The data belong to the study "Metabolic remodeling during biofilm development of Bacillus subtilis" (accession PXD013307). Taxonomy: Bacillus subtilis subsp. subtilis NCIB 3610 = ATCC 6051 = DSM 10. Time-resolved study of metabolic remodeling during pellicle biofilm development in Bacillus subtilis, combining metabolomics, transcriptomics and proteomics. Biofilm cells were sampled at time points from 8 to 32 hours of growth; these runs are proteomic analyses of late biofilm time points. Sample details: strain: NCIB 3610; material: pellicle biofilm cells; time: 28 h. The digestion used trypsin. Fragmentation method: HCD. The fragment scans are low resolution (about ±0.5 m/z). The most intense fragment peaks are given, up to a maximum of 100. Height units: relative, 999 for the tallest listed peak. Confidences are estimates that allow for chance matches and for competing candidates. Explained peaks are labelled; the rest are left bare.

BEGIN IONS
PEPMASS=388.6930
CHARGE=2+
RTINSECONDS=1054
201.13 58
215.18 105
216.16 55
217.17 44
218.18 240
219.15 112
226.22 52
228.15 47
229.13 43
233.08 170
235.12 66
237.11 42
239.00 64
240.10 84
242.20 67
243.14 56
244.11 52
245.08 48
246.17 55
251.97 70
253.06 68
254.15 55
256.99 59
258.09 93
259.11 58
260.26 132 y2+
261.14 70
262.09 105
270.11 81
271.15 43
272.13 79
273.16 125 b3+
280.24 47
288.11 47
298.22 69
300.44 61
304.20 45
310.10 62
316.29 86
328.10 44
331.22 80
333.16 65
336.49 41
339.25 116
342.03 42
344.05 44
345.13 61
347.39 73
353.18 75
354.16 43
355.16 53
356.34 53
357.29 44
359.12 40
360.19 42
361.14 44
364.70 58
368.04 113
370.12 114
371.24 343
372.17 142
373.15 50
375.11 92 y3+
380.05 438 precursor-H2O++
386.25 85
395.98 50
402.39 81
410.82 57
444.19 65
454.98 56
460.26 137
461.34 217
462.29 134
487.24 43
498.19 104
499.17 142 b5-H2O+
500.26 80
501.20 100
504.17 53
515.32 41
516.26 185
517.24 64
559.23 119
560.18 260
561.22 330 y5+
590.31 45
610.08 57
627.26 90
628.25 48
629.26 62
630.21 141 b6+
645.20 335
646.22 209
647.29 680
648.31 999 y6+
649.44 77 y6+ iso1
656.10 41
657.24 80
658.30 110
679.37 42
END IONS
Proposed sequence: QSGEDLK (prob. 0.99)
Elemental formula: C31H53N9O14; Calculated mass: 775.3712 Da; Error: +0.3 ppm; Explained intensity: 23%; Backbone bonds with an ion: 6 of 6; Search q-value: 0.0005; Protein's organism: Bacillus subtilis; Order taken from the database: none